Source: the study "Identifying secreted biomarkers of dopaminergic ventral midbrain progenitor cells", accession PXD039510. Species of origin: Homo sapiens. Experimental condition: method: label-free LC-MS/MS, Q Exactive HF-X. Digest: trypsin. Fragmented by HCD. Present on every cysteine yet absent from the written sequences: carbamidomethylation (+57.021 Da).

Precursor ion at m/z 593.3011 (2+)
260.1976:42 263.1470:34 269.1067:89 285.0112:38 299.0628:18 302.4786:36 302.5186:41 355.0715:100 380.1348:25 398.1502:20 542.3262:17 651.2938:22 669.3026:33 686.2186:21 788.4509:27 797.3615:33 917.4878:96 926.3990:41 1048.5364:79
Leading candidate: HMEASLQELK (99%)
Mods: none | Formula: C50H84N14O17S | Precursor mass error: +1.4 ppm | Intensity explained: 62% | Bond coverage: 6 of 9 | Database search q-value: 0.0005 | Protein: Insulin-like growth factor-binding protein 5 (IGFBP5, P24593) | Species: Homo sapiens | Order not fixed by the main ion series: A4-L6, L9-K10
Fragment assignments:
- y2, 260.1976
- b2, 269.1067
- b3-H2O, 380.1348
- b3, 398.1502
- b6-H2O, 651.2938
- b6, 669.3026
- y7, 788.4509
- b7, 797.3615
- y8, 917.4878
- b8, 926.3990
- y9, 1048.5364